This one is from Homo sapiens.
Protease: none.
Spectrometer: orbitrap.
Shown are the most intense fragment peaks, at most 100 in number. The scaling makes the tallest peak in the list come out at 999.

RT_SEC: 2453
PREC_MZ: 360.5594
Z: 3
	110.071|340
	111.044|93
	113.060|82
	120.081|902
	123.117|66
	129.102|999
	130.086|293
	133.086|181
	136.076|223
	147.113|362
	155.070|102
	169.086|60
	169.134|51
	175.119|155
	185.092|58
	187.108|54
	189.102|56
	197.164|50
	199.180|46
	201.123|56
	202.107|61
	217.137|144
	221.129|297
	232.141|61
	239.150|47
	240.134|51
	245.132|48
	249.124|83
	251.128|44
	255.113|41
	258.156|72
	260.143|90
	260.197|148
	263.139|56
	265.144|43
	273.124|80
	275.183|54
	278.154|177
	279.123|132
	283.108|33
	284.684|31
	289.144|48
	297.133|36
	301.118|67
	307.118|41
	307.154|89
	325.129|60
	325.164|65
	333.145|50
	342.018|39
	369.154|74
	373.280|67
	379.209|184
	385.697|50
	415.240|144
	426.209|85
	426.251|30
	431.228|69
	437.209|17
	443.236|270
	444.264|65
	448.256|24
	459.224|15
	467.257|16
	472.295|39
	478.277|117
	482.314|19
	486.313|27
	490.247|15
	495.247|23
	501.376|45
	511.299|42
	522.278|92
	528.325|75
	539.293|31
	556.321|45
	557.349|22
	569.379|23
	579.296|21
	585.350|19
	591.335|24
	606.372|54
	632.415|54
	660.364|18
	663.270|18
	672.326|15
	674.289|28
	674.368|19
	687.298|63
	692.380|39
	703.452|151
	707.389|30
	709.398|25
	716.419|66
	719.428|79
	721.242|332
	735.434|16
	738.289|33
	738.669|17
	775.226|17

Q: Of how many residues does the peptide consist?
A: 9 residues long.

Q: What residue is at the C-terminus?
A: Lysine (K)

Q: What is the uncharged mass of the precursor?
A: The value is 1078.656 Da, the product of (m/z − 1.00728) and 3.

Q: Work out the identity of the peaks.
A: 147.11 y1, 260.20 y2, 373.28 y3, 501.38 y4, 632.42 y5, 703.45 y6, 448.26 b4, 579.30 b5, 707.39 b6, 129.10 y1-H2O, 130.09 y1-NH3, 431.23 b4-NH3, 444.26 int(AMKI), 486.31 int(MKIL), 120.08 imm(F)

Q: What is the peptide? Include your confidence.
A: KTFAMKILK
Confidence: 0.99

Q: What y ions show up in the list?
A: y1, y2, y3, y4, y5 and y6.